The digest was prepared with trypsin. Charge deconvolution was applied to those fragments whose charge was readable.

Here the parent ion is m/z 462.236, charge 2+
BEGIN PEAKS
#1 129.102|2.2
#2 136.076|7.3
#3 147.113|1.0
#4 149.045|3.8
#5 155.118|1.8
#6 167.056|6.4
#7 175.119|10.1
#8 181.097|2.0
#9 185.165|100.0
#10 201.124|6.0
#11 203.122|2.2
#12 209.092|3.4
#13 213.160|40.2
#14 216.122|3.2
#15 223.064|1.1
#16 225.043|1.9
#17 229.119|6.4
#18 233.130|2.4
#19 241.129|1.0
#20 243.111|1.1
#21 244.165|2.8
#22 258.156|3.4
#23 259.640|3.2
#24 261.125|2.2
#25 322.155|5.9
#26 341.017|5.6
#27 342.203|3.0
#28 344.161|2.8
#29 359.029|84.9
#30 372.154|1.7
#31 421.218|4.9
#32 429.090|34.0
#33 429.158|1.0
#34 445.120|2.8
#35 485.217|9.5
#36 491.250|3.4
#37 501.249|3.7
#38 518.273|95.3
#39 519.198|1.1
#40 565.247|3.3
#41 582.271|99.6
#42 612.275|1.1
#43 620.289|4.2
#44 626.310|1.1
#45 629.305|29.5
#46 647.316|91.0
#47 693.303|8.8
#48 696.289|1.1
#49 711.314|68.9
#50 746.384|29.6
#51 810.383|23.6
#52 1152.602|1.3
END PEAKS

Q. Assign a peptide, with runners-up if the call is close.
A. IVEPYM(ox)R [firm, 99%]

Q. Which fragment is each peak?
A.
mz,ion
136.076,immonium Y
175.119,y_1
185.165,a_2
201.124,VE-28 internal
213.160,b_2
229.119,VE internal
233.130,PY-28 internal
258.156,y_2-64
261.125,PY internal
322.155,y_2
342.203,b_3
421.218,y_3-64
485.217,y_3
518.273,y_4-64
565.247,y_4-17
582.271,y_4
647.316,y_5-64
693.303,y_5-18
711.314,y_5
746.384,y_6-64
810.383,y_6

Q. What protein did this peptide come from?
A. 26S proteasome non-ATPase regulatory subunit 11 (LOC118269382, A0A2H1W556, Spodoptera frugiperda), residues 337 to 343; the same sequence is also encoded elsewhere (other genes: 1).

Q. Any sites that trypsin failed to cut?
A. No missed sites.

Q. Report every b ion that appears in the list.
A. b2 and b3.